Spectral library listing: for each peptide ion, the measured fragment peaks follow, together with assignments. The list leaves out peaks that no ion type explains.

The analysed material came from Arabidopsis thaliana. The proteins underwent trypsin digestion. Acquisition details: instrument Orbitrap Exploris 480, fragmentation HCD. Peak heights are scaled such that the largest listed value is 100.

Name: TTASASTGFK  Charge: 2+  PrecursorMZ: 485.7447
129.103 22 y1-H2O
130.087 72 y1-NH3
131.082 7 int AS-CO
141.066 5 int AS-H2O
145.097 8 int TA-CO
147.113 19 y1
159.077 11 int AS
173.093 8 int TA
175.108 72 a2
185.093 42 b2-H2O
203.103 32 b2
256.130 10 b3-H2O
294.181 8 y2
351.204 12 y3
452.252 13 y4
539.286 12 y5
610.320 25 y6
697.353 54 y7
750.381 12 y8-H2O
768.390 100 y8
869.439 12 y9
ID confidence: 0.99

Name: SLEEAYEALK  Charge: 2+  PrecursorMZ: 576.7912
129.103 6 y1-H2O
130.087 4 y1-NH3
136.076 11 immonium Y
147.113 10 y1
173.129 100 a2
201.088 2 int EA
201.124 27 b2
207.113 2 int AY-CO
215.140 2 int LE-CO
231.098 2 int EE-CO
235.109 2 int AY
241.082 3 int EE-H2O
243.134 3 int LE
259.093 3 int EE
260.197 6 y2
293.114 4 int YE
312.119 2 int EEA-H2O
330.130 4 int EEA
330.167 3 b3
331.235 10 y3
346.141 1 int EAY-H2O
364.151 7 int EAY
435.188 4 int AYEA
442.266 2 y4-H2O
460.277 9 y4
493.194 3 int EEAY
623.341 11 y5
694.378 16 y6
823.421 18 y7
934.454 6 y8-H2O
952.463 33 y8
ID confidence: 0.99

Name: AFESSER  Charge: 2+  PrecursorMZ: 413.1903
120.081 100 immonium F
158.093 4 y1-NH3
175.119 20 y1
189.088 3 int ES-CO
191.119 85 a2
199.072 3 int ES-H2O
217.083 4 int ES
219.113 22 b2
249.124 10 int FE-CO
277.119 5 int FE
287.136 3 y2-NH3
304.163 1 y2
368.667 2 y6-H2O++
374.168 4 y3-NH3
377.673 2 y6++
391.194 6 y3
460.217 2 y4-H2O
461.202 2 y4-NH3
478.227 55 y4
589.259 22 y5-H2O
607.270 100 y5
754.339 12 y6
ID confidence: 0.99

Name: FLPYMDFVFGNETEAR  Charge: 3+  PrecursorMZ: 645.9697
120.081 100 immonium F
175.120 12 y1
233.130 20 int PY-CO
233.166 27 a2
246.157 15 y2
261.124 17 int PY
261.161 9 b2
375.202 9 y3
410.142 7 int YMD
453.699 5 y8-NH3++
476.248 12 y4
507.194 34 int PYMD
605.294 9 y5
654.262 19 int PYMDF
719.337 11 y6
753.326 8 int PYMDFV
776.358 38 y7
906.398 10 y8-NH3
923.425 51 y8
1022.493 6 y9
1169.555 7 y10
1415.625 8 y12
ID confidence: 0.99

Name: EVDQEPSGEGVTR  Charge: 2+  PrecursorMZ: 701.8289
175.120 3 y1
201.124 15 a2
211.108 6 b2-H2O
229.119 5 b2
240.098 1 int QE-H2O
244.093 16 int DQ
258.109 4 int QE
276.167 3 y2
326.135 9 b3-H2O
343.162 7 int VDQ
344.144 2 b3
371.157 2 int EPSG
373.136 6 int DQE
401.707 7 y8++
432.257 7 y4
454.194 3 b4-H2O
472.204 3 b4
521.249 1 y10-H2O++
561.296 2 y5
583.236 3 b5-H2O
601.247 4 b5
618.322 5 y6
705.353 6 y7
784.396 3 y8-H2O
785.381 2 y8-NH3
802.407 100 y8
913.438 3 y9-H2O
931.450 17 y9
1042.481 4 y10-NH3
1059.507 5 y10
1157.511 1 y11-NH3
1174.536 13 y11
ID confidence: 0.99